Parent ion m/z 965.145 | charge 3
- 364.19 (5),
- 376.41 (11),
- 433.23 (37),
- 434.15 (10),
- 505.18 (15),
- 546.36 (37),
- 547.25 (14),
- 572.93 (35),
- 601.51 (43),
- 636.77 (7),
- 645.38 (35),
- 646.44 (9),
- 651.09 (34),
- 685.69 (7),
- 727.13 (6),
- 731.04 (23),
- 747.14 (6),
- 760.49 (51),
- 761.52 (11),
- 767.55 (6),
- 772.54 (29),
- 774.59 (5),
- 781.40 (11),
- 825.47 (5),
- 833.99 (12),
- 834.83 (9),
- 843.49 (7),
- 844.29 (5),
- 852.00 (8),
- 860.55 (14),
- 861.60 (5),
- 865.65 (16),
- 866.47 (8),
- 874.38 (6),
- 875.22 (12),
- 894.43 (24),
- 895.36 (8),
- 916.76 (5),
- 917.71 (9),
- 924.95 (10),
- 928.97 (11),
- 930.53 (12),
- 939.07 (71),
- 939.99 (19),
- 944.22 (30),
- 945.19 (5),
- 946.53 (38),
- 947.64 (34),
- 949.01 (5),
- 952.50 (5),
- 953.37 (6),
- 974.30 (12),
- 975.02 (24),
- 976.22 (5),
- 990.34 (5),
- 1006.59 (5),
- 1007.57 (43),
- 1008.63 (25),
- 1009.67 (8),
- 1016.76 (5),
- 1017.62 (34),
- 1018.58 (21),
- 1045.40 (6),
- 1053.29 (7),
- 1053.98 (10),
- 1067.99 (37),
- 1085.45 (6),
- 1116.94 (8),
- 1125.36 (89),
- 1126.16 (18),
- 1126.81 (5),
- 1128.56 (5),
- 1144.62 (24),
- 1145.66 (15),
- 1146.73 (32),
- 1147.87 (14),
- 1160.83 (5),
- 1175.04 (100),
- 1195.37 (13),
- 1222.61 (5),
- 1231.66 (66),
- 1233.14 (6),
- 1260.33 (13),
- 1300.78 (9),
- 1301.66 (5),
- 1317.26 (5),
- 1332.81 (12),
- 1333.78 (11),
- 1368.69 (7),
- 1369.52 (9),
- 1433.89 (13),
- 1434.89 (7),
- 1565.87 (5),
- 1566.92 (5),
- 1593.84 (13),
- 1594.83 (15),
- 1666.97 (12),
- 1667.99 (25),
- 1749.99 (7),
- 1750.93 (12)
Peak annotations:
| m/z | ion |
|---|---|
| 376.41 | y1 +K(tmt) |
| 433.23 | y2 +G |
| 546.36 | y3 +I |
| 645.38 | y4 +V |
| 760.49 | y5 +D |
| 946.53 | y6 +W |
| 1017.62 | y7 +A |
| 1146.73 | y8 +E |
| 1332.81 | y9 +W |
| 1433.89 | y10 +T |
| 1593.84 | y11 +C(cam) |
| 1749.99 | y13 +GV |
| 944.22 | y14²⁺ +H |
| 1195.37 | y19²⁺ |
| 505.18 | b2 +(tmt)-C(cam)D |
| 894.43 | b6 |
| 1007.57 | b7 +I |
| 1144.62 | b8 +H |
| 572.93 | b8²⁺ |
| 601.51 | b9²⁺ +G |
| 1300.78 | b10 +V |
| 651.09 | b10²⁺ |
| 731.04 | b11²⁺ +C(cam) |
| 781.40 | b12²⁺ +T |
| 874.38 | b13²⁺ +W |
| 939.07 | b14²⁺ +E |
| 974.30 | b15²⁺ +A |
| 1125.36 | b17²⁺ +WD |
| 1128.56 | y8-H2O |
| 772.54 | b12-H2O²⁺ |
| 865.65 | b13-H2O²⁺ |
| 434.15 | y2 iso1 |
| 547.25 | y3 iso1 |
| 646.44 | y4 iso1 |
| 761.52 | y5 iso1 |
| 895.36 | b6 iso1 |
| 1008.63 | b7 iso1 |
| 1018.58 | y7 iso1 |
| 1145.66 | b8 iso1 |
| 1147.87 | y8 iso1 |
| 1301.66 | b10 iso1 |
| 1333.78 | y9 iso1 |
| 1434.89 | y10 iso1 |
| 1594.83 | y11 iso1 |
Sequence: (tmt)-C(cam)DANGFIHGVC(cam)TWEAWDVIGK(tmt) [confident]
Share of listed intensity explained: 60% | Bond coverage: 16 of 20 | Protein match: Tenascin (PAPYR_951, A0ABQ8UT77) | Residues: 3044-3064 | Protein's organism: Paratrimastix pyriformis | Neutral mass: 2892.413 Da | Residues whose order the peaks leave open: C1-D2, A3-F6

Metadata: Sample: Paratrimastix pyriformis. Experimental condition: material: cells; tmt channels: differential centrifugation subcellular fractions (LOPIT). The digest was prepared with trypsin. The spectra come from Orbitrap Fusion, and fragmentation was by CID. Fragment masses are of low resolution, good to about 0.5 m/z.